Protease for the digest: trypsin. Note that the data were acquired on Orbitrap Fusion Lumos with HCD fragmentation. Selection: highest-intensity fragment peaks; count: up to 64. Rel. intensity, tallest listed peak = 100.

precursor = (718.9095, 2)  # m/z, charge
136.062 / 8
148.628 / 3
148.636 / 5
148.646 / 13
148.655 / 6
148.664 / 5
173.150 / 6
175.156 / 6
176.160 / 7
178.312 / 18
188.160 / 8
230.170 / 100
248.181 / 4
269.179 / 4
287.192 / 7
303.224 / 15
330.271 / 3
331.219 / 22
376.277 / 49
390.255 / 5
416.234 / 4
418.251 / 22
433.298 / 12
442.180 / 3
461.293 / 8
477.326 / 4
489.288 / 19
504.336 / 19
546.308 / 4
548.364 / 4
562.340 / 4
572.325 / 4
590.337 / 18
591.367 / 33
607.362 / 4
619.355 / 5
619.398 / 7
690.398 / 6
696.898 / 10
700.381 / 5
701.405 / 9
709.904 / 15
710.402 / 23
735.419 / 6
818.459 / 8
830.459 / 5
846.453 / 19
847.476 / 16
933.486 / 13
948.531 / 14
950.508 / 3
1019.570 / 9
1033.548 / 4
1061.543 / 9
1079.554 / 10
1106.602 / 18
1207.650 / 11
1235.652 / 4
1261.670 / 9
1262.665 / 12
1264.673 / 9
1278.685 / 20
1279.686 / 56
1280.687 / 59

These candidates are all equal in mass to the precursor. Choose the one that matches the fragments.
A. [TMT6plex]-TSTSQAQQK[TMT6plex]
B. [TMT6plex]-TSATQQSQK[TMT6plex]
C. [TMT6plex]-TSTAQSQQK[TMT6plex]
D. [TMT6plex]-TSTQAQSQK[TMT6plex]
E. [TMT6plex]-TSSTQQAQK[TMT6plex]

Candidate B.

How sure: very high, 99%
Marked peaks: tag ion 230.170, y1 376.277, y3 591.367, prec-NH3²⁺ 710.402, b2 418.251, b1 331.219, b6 846.453, b3 489.288, y2 504.336, y8 1106.602, b4 590.337, prec-H2O²⁺ 709.904, a1 303.224, y6 948.531, b7 933.486, b8 1061.543, y7 1019.570, a3 461.293, a6 818.459, b5-H2O 700.381, y5-NH3 830.459, a2 390.255, a8 1033.548, b4-H2O 572.325, a4 562.340